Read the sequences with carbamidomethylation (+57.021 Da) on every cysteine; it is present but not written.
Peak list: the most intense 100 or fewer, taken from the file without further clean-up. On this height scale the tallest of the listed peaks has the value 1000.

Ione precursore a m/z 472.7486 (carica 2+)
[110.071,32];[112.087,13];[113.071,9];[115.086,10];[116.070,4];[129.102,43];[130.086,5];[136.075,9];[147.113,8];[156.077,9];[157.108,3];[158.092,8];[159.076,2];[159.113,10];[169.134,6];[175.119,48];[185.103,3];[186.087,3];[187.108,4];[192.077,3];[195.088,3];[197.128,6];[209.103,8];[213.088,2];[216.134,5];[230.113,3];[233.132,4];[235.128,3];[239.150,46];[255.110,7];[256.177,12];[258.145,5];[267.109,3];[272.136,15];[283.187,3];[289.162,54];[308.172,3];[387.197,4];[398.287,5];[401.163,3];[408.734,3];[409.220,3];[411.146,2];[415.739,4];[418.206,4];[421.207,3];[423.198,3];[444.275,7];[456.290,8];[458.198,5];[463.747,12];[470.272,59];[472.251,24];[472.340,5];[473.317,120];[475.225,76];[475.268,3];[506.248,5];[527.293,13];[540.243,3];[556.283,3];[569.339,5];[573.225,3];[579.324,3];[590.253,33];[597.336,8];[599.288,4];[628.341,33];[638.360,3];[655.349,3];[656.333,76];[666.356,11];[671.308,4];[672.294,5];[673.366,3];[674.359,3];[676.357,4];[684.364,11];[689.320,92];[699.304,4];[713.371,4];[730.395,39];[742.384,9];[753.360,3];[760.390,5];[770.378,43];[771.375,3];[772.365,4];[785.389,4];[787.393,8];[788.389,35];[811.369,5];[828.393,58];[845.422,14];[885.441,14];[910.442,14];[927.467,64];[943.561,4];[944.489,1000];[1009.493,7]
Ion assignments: 175.12 is y1, 289.16 is y2, 418.21 is y3, 475.23 is y4, 590.25 is y5, 689.32 is y6, 845.42 is y7, 256.18 is b2, 470.27 is b4, 527.29 is b5, 656.33 is b6, 770.38 is b7, 157.11 is y1-H2O, 158.09 is y1-NH3, 272.14 is y2-NH3, 458.20 is y4-NH3, 573.23 is y5-NH3, 671.31 is y6-H2O, 672.29 is y6-NH3, 828.39 is y7-NH3, 239.15 is b2-NH3, 628.34 is a6, 742.38 is a7, 463.75 is precursor-H2O++, 944.49 is precursor, 401.16 is int. VDGE, 112.09 is imm. R-NH3, 771.38 is b7 13C
Assignment: VRVDGENR - 99%
Mods: none
Formula: C37H65N15O14
Calculated monoisotopic mass: 943.4835 Da
Mass error: -0.9 ppm
Matched intensity: 72%
Bonds covered: 7 of 7
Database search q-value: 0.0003
Precursor neutral mass: 943.483 Da
Order taken from the database: none

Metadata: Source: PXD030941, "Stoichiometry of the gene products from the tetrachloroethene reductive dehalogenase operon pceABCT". The enzyme used for digestion was trypsin. The measurements were made on Orbitrap Exploris 480.